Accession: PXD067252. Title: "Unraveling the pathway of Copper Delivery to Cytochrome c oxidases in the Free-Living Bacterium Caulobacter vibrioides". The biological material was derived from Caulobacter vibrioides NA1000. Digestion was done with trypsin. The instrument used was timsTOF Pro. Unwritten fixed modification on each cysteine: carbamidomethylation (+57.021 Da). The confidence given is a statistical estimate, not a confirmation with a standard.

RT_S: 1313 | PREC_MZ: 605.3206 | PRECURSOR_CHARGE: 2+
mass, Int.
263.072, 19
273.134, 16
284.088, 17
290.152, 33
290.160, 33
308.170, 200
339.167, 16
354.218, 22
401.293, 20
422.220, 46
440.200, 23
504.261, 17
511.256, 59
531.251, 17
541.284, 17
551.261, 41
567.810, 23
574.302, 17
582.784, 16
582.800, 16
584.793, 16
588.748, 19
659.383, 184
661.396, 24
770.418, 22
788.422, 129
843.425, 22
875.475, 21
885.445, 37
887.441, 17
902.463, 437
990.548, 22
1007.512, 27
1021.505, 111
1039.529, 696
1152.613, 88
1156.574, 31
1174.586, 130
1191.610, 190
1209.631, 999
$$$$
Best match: GLHNEGSNLLR
Reliability: 0.99
Elemental formula: C50H84N18O17 | Calculated monoisotopic mass: 1208.6262 Da | Precursor error: +0.4 ppm | Explained intensity: 80% | Bonds covered: 6 of 10 | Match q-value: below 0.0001 | From protein: UPF0262 protein CCNA_02430 (CCNA_02430, B8GZA6) | Neutral mass: 1208.627 Da
Interpreted peaks: b3-H2O (290.16); b3 (308.17); y3 (401.29); b4 (422.22); y9-H2O^2+ (511.26); b5 (551.26); y10-H2O^2+ (567.81); y6 (659.38); y7-H2O (770.42); y7 (788.42); y8-NH3 (885.45); y8 (902.46); y9-H2O (1021.51); y9 (1039.53); y10 (1152.61); precursor (1209.63)